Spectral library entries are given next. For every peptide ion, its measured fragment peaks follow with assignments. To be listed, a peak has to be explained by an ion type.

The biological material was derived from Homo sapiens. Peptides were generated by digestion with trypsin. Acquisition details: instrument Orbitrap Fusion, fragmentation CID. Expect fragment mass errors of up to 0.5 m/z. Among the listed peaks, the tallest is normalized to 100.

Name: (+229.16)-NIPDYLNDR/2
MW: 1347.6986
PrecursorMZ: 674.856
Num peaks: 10
344.4 61 b1
429.4 44 a2
457.4 98 b2
666.2 48 prec-H2O^2
669.3 36 b4
680.3 100 y5
681.5 13 y5 M+1
832.7 27 b5
892.6 78 y7
945.6 19 b6
Est. probability: 99%

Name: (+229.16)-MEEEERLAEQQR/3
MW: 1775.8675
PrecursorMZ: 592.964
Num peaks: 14
431.3 10 y3
451.1 17 y7^2
490.3 10 b2
515.5 100 y8^2
517.5 16 b6^2
579.9 18 y9^2
609.5 7 b8^2
619.2 12 b3
631.3 8 y5
674.1 34 b9^2
738.1 14 b10^2
744.3 8 y6
748.2 30 b4
749.2 15 b4 M+1
Est. probability: 99%

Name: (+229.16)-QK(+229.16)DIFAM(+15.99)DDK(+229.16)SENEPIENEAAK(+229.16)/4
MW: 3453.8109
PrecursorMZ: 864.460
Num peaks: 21
376.3 17 y1
416.0 35 b3^2
447.3 28 y2
518.4 38 y3
551.2 14 y8^2
647.4 18 y4
743.0 18 b13^3
761.4 27 y5
762.4 13 y5 M+1
770.2 27 b9^2
786.0 85 b14^3
818.5 40 b15^3
855.9 28 b16^3
899.1 60 b17^3
937.2 35 b18^3
959.2 43 y13^2
980.2 100 b19^3
1003.9 67 b20^3
1016.7 17 y14^2
1178.1 42 b14^2
1283.3 16 b16^2
Est. probability: 99%